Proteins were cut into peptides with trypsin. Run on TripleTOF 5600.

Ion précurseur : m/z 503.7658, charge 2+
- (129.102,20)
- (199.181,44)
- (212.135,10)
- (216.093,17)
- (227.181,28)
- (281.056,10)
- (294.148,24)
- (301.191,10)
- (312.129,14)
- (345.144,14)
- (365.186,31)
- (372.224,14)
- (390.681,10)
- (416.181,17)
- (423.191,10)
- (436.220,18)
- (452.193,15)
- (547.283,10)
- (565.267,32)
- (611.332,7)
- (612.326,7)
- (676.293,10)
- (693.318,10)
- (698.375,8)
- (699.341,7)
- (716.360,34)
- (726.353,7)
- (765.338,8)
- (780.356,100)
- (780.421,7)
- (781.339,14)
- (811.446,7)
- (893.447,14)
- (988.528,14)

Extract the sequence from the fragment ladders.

The neutral mass calculated from the precursor m/z 503.7658 and charge 2+ is 1005.517 Da.

y series read C-terminus first; origin at water plus a proton (19.018):
y2 294.148: +275.130 = possibly F + Q, or K + M(+15.99)
y3 365.186: +71.038 = A
y4 436.220: +71.034 = A
y5 565.267: +129.047 = E
y6 693.318: +128.051 = Q
y7 780.356: +87.038 = S
y8 893.447: +113.091 = L/I
What is left from the last y ion to MH+: 113.08 = L/I

Sequence with mass gaps: LLSQEAA[275.130 Da]. L = Leu or Ile.

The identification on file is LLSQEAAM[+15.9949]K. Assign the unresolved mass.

The gap of 275.130 is M[+15.9949]K, calculated 275.130.
Calculated mass 1005.516 Da; observed 1005.517 Da.

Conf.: 99%
Peak labels: y1-H2O 129.102; a2 199.181; b2 227.181; y2 294.148; y3-CH4SO 301.191; int SQE 345.144; y3 365.186; y4-CH4SO 372.224; y7++ 390.681; int SQEA 416.181; y4 436.220; y5 565.267; y6-NH3 676.293; y6 693.318; y7-CH4SO 716.360; y7 780.356; y8 893.447